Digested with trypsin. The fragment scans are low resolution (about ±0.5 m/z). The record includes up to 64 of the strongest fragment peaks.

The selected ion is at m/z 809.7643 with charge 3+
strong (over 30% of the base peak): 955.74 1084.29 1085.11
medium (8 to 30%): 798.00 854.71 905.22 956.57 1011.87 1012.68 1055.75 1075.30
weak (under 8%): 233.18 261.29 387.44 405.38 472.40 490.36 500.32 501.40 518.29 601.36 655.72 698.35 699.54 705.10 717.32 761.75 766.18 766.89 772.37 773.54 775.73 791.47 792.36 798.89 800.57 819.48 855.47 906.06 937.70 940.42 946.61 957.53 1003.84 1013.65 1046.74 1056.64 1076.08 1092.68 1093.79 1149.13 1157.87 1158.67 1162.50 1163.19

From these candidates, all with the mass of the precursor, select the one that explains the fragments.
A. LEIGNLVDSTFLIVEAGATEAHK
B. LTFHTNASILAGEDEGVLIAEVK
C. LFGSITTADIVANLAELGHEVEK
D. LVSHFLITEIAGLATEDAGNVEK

C, which is LFGSITTADIVANLAELGHEVEK. Matched b and y fragment ions: 4 for A, 4 for B, 18 for C and 5 for D.

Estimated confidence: high
Peak identities: 261.29 b2 | 490.36 a5 | 500.32 b5-H2O | 501.40 b5-H2O iso1 | 518.29 b5 | 698.35 y6 | 699.54 y6 iso1 | 705.10 y13++ | 761.75 y14++ | 772.37 y22+++ | 791.47 b8 | 854.71 y16++ | 905.22 y17++ | 955.74 y18++ | 1011.87 y19++ | 1055.75 y20++ | 1075.30 y21-H2O++ | 1084.29 y21++ | 1157.87 y22++